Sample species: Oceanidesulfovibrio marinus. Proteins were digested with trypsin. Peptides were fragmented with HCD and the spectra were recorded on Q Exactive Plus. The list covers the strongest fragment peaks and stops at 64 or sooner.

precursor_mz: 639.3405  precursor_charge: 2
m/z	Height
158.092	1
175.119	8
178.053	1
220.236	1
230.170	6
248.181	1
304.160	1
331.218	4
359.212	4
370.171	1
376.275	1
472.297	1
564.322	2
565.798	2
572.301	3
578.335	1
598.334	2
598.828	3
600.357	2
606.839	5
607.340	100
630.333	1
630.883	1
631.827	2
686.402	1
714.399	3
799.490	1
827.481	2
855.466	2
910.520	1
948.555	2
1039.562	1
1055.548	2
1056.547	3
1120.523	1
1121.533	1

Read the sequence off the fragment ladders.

The precursor m/z of 639.3405 at charge 2+ translates to a neutral mass of 1276.666 Da.

The b ladder begins at 1.007 (a proton) and is read from the N-terminus:
b1 359.212: +358.205 = E with the terminal +229.16
b2 472.297: +113.085 = L/I
b3 600.357: +128.060 = Q
b4 714.399: +114.042 = N
b5 827.481: +113.082 = L/I
Final b -> MH+ less water: 432.18 = an unread stretch

These singly charged ions give only part of the sequence: [TMT6plex]-ELQNL{432.18}. Mass does not tell L from I, so L stands for either.

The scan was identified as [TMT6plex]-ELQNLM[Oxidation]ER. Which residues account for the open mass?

The gap of 432.18 is M[Oxidation]ER, calculated 432.179.
Its calculated mass is 1276.665 Da, and the precursor gives 1276.666.

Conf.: 99%
Peak annotations:
y1	175.12
y2	304.16
b1	359.21
b2	472.30
b3	600.36
b4	714.40
b5	827.48
y1-NH3	158.09
y7-CH4SO	855.47
b6-CH4SO	910.52
b7-CH4SO	1039.56
a1	331.22
a4	686.40
a5	799.49
prec-CH4SO 2+	607.34
prec-H2O 2+	630.33
tag ion	230.17